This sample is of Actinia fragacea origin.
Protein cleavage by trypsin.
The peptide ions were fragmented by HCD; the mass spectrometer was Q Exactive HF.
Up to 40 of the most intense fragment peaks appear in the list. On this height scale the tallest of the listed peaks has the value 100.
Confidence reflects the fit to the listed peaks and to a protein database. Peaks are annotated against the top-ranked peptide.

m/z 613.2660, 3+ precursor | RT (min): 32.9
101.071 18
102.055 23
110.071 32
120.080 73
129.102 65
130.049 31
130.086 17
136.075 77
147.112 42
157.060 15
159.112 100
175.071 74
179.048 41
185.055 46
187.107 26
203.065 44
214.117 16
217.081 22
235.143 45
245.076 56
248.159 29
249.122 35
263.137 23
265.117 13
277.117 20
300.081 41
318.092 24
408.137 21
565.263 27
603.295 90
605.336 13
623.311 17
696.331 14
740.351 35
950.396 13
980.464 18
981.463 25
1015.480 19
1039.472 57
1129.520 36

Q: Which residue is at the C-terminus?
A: That is lysine (K).

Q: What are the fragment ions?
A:
147.112,y1 +K
248.159,y2 +T
603.295,y5 +PEE
740.351,y6 +H
1015.480,y8 +FQ
1129.520,y9 +N
565.263,y9^2+
696.331,y11^2+ +YV
203.065,b2 +DS
318.092,b3 +D
129.102,y1-H2O
130.086,y1-NH3
185.055,b2-H2O
300.081,b3-H2O
175.071,a2
214.117,internal VN
217.081,internal DE-CO
235.143,internal YV-CO
245.076,internal DE
263.137,internal YV
408.137,internal DEY
101.071,Q immonium
102.055,E immonium
110.071,H immonium
120.080,F immonium
136.075,Y immonium

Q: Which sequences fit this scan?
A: DSDEYVNFQHPEETK - 0.99